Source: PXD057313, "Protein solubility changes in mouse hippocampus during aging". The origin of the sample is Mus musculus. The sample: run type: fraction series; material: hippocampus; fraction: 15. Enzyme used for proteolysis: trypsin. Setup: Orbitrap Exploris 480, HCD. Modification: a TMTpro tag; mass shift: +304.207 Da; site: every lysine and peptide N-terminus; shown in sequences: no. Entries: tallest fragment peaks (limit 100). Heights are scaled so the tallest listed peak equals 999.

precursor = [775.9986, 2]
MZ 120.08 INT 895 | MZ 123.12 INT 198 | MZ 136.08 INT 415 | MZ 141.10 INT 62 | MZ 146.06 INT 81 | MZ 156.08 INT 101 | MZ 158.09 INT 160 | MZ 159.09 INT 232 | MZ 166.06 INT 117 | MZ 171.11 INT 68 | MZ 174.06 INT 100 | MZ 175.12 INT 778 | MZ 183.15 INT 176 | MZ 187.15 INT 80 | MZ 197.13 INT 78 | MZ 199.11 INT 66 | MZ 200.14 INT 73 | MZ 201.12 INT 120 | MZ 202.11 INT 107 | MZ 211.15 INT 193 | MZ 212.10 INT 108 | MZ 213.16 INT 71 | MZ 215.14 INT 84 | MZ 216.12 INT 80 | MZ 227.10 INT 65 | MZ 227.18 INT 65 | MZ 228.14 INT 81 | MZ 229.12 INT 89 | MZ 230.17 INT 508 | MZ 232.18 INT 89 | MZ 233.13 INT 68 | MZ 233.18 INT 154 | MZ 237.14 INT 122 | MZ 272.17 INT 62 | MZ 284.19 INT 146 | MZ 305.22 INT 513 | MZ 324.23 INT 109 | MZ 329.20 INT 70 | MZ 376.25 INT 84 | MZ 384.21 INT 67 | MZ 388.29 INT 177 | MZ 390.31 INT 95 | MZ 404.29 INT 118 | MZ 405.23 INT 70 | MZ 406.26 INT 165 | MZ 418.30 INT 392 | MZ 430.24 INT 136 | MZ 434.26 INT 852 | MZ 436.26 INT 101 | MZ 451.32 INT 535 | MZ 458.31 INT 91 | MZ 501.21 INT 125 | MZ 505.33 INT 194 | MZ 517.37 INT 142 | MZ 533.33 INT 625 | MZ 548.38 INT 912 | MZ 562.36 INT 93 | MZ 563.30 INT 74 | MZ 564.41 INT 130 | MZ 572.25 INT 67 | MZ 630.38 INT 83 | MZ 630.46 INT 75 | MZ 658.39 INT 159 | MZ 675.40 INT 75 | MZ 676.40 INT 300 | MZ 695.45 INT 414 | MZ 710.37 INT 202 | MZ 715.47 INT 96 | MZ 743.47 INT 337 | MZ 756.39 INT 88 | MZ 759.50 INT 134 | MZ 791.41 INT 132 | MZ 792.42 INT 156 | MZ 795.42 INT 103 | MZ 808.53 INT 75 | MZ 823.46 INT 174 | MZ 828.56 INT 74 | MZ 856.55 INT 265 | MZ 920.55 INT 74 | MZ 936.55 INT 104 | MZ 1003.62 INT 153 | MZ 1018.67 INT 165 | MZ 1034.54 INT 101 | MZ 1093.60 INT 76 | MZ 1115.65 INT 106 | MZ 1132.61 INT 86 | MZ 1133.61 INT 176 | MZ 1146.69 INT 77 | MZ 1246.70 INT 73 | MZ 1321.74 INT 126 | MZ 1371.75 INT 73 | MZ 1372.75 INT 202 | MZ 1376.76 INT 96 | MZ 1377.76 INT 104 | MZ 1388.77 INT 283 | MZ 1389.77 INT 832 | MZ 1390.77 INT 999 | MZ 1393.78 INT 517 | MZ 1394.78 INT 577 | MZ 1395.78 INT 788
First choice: EVPLIFPK
Confidence: 99%
Other contenders: none
Calculated monoisotopic mass: 1549.9729 Da; Matched intensity: 31%; Bond coverage: 7 of 7; Measured neutral mass: 1549.983 Da
Fragment assignments:
y_2 548.38
imm(F) 120.08
b_1 434.26
b_2 533.33
y_1 451.32
intact tag 305.22
y_3 695.45
b_4 743.47
b_5 856.55
a_2 505.33
a_1 406.26
y_6 1018.67
b_6 1003.62
internal PLI 324.23
a_4 715.47
b_3 630.38
y_4 808.53
a_5 828.56